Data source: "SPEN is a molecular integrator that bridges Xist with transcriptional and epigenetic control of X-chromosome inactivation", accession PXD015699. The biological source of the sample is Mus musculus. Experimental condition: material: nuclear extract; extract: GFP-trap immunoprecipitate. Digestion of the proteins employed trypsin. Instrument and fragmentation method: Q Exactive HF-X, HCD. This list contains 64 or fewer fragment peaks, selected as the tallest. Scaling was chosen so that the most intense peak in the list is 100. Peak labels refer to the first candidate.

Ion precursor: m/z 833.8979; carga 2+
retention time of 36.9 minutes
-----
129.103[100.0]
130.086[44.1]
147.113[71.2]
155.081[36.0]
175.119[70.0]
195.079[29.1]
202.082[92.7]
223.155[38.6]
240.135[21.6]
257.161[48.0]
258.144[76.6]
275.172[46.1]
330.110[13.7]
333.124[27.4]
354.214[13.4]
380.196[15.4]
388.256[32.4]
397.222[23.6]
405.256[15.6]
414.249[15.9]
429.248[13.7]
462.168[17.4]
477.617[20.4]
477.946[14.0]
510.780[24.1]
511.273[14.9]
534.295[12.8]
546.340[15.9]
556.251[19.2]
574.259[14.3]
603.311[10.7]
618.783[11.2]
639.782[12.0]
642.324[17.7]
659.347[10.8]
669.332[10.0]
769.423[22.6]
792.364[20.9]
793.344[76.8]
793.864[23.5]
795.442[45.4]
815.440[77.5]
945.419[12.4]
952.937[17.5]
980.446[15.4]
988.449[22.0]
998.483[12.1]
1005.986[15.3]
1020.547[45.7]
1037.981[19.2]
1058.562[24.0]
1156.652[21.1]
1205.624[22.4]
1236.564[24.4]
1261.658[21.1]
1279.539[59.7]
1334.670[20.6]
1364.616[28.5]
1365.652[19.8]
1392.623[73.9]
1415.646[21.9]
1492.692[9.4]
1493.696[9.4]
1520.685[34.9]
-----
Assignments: 147.113 = y1, 275.172 = y2, 388.256 = y3, 1058.562 = y9, 1205.624 = y10, 1334.670 = y11, 202.082 = b2, 333.124 = b3, 462.168 = b4, 1279.539 = b11, 1392.623 = b12, 1520.685 = b13, 129.103 = y1-H2O, 130.086 = y1-NH3, 257.161 = y2-H2O, 258.144 = y2-NH3, 1492.692 = a13, 1493.696 = a13 M+1
Potential peptides: {"SNMEFEERNAALQK": "99%"}
Modifications: none
Mass error: +1.9 ppm
Matched intensity: 43%
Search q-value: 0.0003
Taxon: Mus musculus
Measured neutral mass: 1665.781 Da